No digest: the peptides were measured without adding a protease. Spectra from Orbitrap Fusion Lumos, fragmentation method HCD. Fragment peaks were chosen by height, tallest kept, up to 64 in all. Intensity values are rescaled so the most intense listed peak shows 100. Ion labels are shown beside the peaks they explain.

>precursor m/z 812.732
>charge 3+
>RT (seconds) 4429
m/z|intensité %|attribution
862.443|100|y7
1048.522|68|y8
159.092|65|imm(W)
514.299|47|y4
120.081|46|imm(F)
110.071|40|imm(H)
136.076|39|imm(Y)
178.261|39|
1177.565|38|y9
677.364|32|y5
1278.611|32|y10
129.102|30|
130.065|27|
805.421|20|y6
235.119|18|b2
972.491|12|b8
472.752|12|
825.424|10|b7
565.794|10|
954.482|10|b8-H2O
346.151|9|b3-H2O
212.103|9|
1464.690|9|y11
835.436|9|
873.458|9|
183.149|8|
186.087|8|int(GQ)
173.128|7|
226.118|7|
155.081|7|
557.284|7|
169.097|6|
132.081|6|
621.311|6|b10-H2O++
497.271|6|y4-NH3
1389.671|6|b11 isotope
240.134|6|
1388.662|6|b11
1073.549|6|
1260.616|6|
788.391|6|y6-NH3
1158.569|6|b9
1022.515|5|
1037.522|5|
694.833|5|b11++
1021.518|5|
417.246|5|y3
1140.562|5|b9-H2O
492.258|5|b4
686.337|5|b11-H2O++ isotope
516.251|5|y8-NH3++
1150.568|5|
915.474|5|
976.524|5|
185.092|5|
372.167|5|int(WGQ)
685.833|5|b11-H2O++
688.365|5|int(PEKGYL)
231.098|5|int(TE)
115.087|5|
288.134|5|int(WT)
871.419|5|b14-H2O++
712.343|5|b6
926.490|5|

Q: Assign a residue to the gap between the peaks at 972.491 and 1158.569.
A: The step is 186.078; tryptophan (W) has residue mass 186.079 and matches it.

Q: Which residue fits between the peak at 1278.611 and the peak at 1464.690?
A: For a gap of 186.079, the match is tryptophan (W), with residue mass 186.079.

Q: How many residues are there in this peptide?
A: It has 19 residues.

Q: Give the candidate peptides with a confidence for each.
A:
#1 HPEKGYLFWTEWGQYPRIE - 99%

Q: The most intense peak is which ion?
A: m/z 862.443 = y7; the last 7 residues (GQYPRIE), charge 1+.